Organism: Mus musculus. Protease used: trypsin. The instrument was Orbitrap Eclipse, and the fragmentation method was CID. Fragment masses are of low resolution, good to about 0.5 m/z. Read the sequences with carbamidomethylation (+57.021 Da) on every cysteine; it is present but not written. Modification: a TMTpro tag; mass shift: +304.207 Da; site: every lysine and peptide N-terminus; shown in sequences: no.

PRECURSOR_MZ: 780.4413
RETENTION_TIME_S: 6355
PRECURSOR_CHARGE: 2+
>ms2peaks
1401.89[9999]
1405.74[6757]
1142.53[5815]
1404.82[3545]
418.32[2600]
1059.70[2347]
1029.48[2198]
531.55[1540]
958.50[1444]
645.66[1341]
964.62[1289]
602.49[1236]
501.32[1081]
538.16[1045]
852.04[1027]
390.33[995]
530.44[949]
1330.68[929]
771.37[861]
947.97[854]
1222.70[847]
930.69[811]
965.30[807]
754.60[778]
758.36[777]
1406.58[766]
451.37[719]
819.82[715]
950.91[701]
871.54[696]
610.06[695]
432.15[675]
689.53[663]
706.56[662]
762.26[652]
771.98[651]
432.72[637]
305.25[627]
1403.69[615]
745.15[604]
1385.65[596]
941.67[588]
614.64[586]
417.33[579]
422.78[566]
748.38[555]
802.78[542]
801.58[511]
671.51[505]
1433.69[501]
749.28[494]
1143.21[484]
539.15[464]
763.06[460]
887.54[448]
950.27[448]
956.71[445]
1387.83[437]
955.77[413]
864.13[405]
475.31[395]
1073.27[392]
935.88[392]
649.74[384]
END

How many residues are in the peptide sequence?
10 residues long.

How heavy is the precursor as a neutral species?
1558.868 Da, which is the difference m/z − 1.00728 multiplied by 2.

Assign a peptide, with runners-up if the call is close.
ILASLQEYYR
ID confidence: confident

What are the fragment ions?
501.32 → y3
758.36 → y5
871.54 → y6
958.50 → y7
1029.48 → y8
1142.53 → y9
418.32 → b1
531.55 → b2
602.49 → b3
689.53 → b4
930.69 → b6
1059.70 → b7
1222.70 → b8
1385.65 → b9
671.51 → b4-H2O
390.33 → a1
771.37 → parent-H2O++